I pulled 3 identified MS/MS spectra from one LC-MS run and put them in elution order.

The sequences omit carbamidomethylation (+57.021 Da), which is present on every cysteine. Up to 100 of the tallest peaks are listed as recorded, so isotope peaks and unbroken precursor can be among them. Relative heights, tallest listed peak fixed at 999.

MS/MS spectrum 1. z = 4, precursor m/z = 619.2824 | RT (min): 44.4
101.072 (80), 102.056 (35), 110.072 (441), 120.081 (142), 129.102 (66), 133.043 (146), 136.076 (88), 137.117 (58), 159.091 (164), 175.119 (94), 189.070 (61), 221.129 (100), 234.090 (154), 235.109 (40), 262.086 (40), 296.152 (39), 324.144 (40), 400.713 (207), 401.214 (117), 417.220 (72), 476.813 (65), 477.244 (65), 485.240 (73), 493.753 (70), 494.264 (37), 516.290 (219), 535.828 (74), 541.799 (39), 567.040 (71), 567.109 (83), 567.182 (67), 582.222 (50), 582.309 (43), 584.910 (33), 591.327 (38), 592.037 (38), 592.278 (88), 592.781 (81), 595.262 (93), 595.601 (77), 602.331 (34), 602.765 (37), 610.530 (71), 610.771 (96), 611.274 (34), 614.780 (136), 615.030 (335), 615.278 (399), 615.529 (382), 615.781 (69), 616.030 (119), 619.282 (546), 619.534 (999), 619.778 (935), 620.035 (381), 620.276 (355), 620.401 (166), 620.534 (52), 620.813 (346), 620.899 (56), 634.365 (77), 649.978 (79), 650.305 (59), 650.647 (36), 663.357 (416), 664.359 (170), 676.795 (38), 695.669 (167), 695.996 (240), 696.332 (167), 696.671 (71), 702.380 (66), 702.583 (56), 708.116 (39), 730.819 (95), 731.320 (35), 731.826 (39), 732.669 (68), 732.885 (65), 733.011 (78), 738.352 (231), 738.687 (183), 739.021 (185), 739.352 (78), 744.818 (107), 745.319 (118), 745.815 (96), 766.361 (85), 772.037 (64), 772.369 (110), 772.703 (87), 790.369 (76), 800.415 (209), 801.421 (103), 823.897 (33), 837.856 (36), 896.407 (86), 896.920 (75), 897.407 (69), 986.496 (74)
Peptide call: CTQHRPYTCFHWHFVNQR
Estimated probability: 99%
Modified residues: only the fixed ones
Order not fixed by the main ion series: P6-Y7, T8-H11, N16-Q17
Fragment annotation:
619.534 → p++++ M+1
619.282 → p++++
110.072 → imm H
663.357 → y(5)
615.278 → p-NH3++++ M+1
615.529 → p-NH3++++ M+2
615.030 → p-NH3++++
695.996 → y(15)+++ M+1
738.352 → y(16)+++
516.290 → y(4)
800.415 → y(6)
400.713 → y(6)++
739.021 → y(16)+++ M+2
738.687 → y(16)+++ M+1
664.359 → y(5) M+1
695.669 → y(15)+++
696.332 → y(15)+++ M+2
159.091 → imm W
234.090 → a(2)
133.043 → a(1)
120.081 → imm F
614.780 → p-H2O++++
745.319 → b(11)++ M+1
401.214 → y(6)++ M+1
772.369 → y(17)+++ M+1
744.818 → b(11)++
801.421 → y(6) M+1
745.815 → b(11)++ M+2
175.119 → y(1)
136.076 → imm Y
772.703 → y(17)+++ M+2
896.407 → y(13)++
766.361 → y(11)++
101.072 → imm Q
649.978 → y(14)+++
739.352 → y(16)+++ M+3
986.496 → y(7)
485.240 → y(7)-NH3++
417.220 → y(3)
696.671 → y(15)+++ M+3
493.753 → y(7)++
615.781 → p-NH3++++ M+3
772.037 → y(17)+++
262.086 → b(2)
324.144 → int. HW
296.152 → int. HW-CO
837.856 → b(12)++

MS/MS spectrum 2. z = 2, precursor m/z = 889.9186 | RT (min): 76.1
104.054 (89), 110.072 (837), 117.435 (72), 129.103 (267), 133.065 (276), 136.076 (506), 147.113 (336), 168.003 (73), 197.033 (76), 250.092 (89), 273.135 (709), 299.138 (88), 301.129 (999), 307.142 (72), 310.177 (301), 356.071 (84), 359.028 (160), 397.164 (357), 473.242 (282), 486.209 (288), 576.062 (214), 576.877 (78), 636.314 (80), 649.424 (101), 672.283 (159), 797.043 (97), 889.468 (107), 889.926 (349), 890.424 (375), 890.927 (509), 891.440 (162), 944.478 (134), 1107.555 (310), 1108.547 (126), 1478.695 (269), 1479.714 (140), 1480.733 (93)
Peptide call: HYNAWYGLGMIYYK
Estimated probability: 99%
Modified residues: none
Order not fixed by the main ion series: H1-Y2, N3-A4, G7-I11
Fragment annotation:
301.129 → b(2)
110.072 → imm H
273.135 → a(2)
890.927 → p++ M+2
136.076 → imm Y
890.424 → p++ M+1
397.164 → b(3)-H2O
889.926 → p++
147.113 → y(1)
1107.555 → y(9)
310.177 → y(2)
486.209 → b(4)
473.242 → y(3)
1478.695 → y(12)
129.103 → y(1)-H2O
672.283 → b(5)
944.478 → y(8)
104.054 → imm M

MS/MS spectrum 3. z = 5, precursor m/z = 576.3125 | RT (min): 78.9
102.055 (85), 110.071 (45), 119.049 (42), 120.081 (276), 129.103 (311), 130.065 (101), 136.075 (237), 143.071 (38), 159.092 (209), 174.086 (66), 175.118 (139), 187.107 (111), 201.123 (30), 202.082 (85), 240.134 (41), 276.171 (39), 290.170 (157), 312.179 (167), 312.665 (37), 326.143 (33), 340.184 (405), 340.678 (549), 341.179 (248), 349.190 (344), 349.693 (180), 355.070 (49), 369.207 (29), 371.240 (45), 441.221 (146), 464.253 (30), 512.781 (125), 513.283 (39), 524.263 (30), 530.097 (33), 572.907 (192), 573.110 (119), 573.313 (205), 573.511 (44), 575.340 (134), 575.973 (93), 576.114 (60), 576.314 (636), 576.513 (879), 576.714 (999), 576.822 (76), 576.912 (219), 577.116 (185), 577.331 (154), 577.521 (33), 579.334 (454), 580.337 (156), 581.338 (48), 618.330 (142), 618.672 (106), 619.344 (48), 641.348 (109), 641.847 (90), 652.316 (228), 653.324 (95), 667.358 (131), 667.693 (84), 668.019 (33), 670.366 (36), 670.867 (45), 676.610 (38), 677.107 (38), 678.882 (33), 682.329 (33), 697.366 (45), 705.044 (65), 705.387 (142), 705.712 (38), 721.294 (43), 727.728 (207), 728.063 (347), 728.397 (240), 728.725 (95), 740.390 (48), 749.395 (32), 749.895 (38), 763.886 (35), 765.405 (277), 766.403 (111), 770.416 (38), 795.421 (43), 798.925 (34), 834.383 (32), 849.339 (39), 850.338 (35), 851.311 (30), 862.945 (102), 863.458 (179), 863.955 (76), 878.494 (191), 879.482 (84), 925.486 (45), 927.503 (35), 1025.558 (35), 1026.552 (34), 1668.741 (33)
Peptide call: SRGFGFILFKDAASVEKVLDQKEHR
Estimated probability: 99%
Modified residues: none
Order not fixed by the main ion series: S1-F6, D11-A12, A13-S14, L19-D20
Fragment annotation:
576.714 → p^5 M+2
576.513 → p^5 M+1
576.314 → p^5
340.678 → y(5)-NH3++
340.184 → y(5)-H2O++
728.063 → b(20)+++ M+1
349.190 → y(5)++
765.405 → b(7)
120.081 → imm F
341.179 → y(5)-NH3++ M+1
728.397 → b(20)+++ M+2
652.316 → b(6)
576.912 → p^5 M+3
727.728 → b(20)+++
573.313 → p-NH3^5 M+2
572.907 → p-NH3^5
878.494 → b(8)
349.693 → y(5)++ M+1
863.458 → b(16)++
312.179 → y(2)
441.221 → y(3)
618.330 → y(16)+++
175.118 → y(1)
667.358 → y(17)+++
512.781 → y(8)++
573.110 → p-NH3^5 M+1
766.403 → b(7) M+1
187.107 → int. SV
641.348 → y(10)++
618.672 → b(17)+++
862.945 → y(15)++
728.725 → b(20)+++ M+3
653.324 → b(6) M+1
641.847 → y(10)++ M+1
102.055 → imm E
667.693 → y(17)+++ M+1
863.955 → b(16)++ M+1
705.044 → y(18)+++
740.390 → b(14)-H2O++
110.071 → imm H
670.867 → b(12)++ M+1
697.366 → y(5)
925.486 → y(7)
573.511 → p-NH3^5 M+3
513.283 → y(8)++ M+1
276.171 → int. FK
770.416 → b(21)+++
749.895 → b(14)++ M+1
670.366 → b(12)++
927.503 → b(17)++
1025.558 → b(9)
798.925 → b(15)++
1026.552 → b(9) M+1
749.395 → b(14)++

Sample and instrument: Sample source (organism): Homo sapiens. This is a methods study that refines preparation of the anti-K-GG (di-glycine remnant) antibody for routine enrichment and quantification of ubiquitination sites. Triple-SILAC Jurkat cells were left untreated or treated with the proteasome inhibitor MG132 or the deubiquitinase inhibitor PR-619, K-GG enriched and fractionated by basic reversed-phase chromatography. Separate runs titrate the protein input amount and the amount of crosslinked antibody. Recorded for this sample: strain: Jurkat; extract: K-GG peptide immunoprecipitation; method: SILAC triple labelling (light/medium/heavy), basic reversed-phase fractionation; fraction: basic reversed-phase fraction 1. Proteins were subjected to digestion with trypsin. Fragmentation used: HCD.